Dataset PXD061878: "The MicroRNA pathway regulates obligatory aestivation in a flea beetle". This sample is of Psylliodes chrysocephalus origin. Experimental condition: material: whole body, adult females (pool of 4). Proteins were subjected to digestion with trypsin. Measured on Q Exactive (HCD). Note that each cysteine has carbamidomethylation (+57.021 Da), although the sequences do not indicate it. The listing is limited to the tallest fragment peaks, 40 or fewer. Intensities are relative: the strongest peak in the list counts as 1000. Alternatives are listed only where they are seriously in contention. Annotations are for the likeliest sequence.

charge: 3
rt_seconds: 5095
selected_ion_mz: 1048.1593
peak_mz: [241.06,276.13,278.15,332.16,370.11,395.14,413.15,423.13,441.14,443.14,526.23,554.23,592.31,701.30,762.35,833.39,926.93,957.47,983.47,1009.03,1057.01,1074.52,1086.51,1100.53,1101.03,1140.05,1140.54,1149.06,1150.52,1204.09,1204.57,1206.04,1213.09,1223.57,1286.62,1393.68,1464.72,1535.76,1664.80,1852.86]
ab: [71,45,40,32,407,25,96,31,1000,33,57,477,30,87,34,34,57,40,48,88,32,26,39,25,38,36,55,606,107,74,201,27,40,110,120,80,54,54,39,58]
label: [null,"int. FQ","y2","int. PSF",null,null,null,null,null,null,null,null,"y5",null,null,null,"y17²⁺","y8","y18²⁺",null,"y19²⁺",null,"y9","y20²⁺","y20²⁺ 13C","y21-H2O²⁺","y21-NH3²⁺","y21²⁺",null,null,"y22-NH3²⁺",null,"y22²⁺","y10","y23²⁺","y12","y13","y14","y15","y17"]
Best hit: CPEALFQPSFLGMEAAGIHETTYNSIMK
Posterior probability: 99%
Close rivals: none close
PTMs: only the fixed ones; Molecular formula: C139H212N34O43S3; Calculated monoisotopic mass: 3141.4610 Da; Mass error: -1.6 ppm; From protein: Actin (PSYICH_LOCUS12888, A0A9P0D8K0); Residues: 258-285; Stretches of unproven order: C1-L5, G12-M13, G17-I18, T21-Y23, N24-I26, M27-K28